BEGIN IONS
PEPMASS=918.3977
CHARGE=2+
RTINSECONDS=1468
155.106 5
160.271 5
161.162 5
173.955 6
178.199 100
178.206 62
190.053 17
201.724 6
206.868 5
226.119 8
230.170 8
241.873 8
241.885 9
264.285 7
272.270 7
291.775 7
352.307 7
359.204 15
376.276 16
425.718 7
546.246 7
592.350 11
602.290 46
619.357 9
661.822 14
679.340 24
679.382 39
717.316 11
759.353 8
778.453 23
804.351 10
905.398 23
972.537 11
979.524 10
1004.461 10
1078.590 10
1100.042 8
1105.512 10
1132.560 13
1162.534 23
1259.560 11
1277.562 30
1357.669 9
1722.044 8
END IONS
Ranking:
* [Acetyl]-M[Oxidation]EC[Carbamidomethyl]PQC[Carbamidomethyl]GHVSSEK[TMT6plex], high, 99%
PTMs: acetylation on the N-terminus, oxidation on M1, carbamidomethylation on C3, carbamidomethylation on C6 and a TMT 6/10/11-plex tag on K13
Calculated monoisotopic mass: 1834.7851 Da
Bond coverage: 9 of 12
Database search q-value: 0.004
Source protein: E3 ubiquitin-protein ligase RNF213 (Rnf213, E9Q555)
Location: 1-13
Precursor neutral mass: 1834.781 Da
Order not fixed by the main ion series: P4-Q5, G7-H8, S11-E12
Fragment assignments:
679.38 → y4
679.34 → y10++
778.45 → y5
190.05 → b1
376.28 → y1
1132.56 → y8
592.35 → y3
972.54 → y7
1357.67 → y10
230.17 → tag ion
759.35 → y11++

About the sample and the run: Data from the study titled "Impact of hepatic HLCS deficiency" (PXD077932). Source organism: Mus musculus. Sample details: run type: fraction series; material: liver; genotype: Hlcs floxed; time: 24 h fasted; tmt mix: eGFP-injected control and iCre-injected Hlcs liver knockout; fraction: 17. The sample was digested using trypsin. Instrument and fragmentation method: Orbitrap Fusion Lumos, HCD.